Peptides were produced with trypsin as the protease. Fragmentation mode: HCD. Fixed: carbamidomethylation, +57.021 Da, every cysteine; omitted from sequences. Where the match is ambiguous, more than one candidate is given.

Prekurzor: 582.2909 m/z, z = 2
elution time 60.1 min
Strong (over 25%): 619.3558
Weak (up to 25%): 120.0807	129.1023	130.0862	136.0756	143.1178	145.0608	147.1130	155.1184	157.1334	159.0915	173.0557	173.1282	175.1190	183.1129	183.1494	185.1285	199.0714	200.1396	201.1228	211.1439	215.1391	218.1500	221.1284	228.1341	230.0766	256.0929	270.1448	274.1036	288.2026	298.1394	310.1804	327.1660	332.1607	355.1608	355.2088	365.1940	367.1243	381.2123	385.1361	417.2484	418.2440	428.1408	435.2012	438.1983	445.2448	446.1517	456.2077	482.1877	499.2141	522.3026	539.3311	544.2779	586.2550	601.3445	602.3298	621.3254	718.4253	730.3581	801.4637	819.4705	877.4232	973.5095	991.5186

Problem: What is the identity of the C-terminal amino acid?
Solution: R = arginine.

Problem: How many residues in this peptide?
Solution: Length: 10 residues.

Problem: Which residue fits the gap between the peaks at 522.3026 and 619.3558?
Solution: Difference 97.0532, in line with proline (P) (residue mass 97.0528).

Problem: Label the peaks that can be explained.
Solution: 120.08 -> imm. F | 145.06 -> a(1) | 173.06 -> b(1) | 173.13 -> internal TV-CO | 175.12 -> y(1) | 183.11 -> internal TV-H2O | 201.12 -> internal TV | 230.08 -> b(2) | 256.09 -> internal GDT-H2O | 274.10 -> internal GDT | 288.20 -> y(2) | 310.18 -> y(5) 2+ | 332.16 -> internal PSF | 418.24 -> y(3)-NH3 | 428.14 -> b(4)-H2O | 445.24 -> internal PSFL | 446.15 -> b(4) | 522.30 -> y(4) | 601.34 -> y(5)-H2O | 602.33 -> y(5)-NH3 | 619.36 -> y(5) | 718.43 -> y(6) | 801.46 -> y(7)-H2O | 819.47 -> y(7) | 973.51 -> y(9)-H2O | 991.52 -> y(9)

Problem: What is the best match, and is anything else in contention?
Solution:
#1 (+43.01)-EGDTVPSFLR: 0.99

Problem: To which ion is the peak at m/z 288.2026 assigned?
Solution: Assignment for m/z 288.2026: y(2), i.e. the last 2 residues (LR), charge 1+.

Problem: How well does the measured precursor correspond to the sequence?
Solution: Against the calculated m/z of 582.2882, the error is +4.6 ppm.